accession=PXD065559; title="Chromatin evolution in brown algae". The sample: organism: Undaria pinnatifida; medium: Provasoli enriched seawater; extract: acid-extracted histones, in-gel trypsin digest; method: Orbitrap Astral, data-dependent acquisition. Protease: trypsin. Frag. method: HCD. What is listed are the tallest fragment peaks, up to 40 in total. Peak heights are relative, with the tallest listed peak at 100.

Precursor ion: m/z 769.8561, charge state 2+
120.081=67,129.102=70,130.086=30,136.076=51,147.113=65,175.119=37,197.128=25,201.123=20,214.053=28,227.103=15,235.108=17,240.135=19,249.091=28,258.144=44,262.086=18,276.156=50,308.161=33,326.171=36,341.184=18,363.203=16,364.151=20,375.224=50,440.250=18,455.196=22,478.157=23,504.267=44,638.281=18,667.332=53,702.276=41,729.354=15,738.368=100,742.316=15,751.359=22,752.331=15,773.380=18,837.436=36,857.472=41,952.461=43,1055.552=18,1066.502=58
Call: [-17.0265]-QITM[+15.9949]NDVAYEVEK (99%)
Modified residues: cyclisation to pyroglutamate on the N-terminus and oxidation on M4
Precursor mass error: +0.4 ppm
Explained intensity: 72%
Backbone bonds with an ion: 10 of 12
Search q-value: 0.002
Measured neutral mass: 1537.698 Da
Order not shown by the fragments: Q1-T3
Peaks accounted for:
y1-H2O: 129.102
y1-NH3: 130.086
immonium Y: 136.076
y1: 147.113
a2: 197.128
internal-AY: 235.108
internal-TM[+15.9949]: 249.091
y2-H2O: 258.144
internal-M[+15.9949]N: 262.086
y2: 276.156
b3-H2O: 308.161
b3: 326.171
internal-AYE: 364.151
y3: 375.224
b4-H2O: 455.196
internal-TM[+15.9949]ND: 478.157
y4: 504.267
b6-CH4SO: 638.281
y5: 667.332
b6: 702.276
y6: 738.368
y7: 837.436
y8: 952.461
y9: 1066.502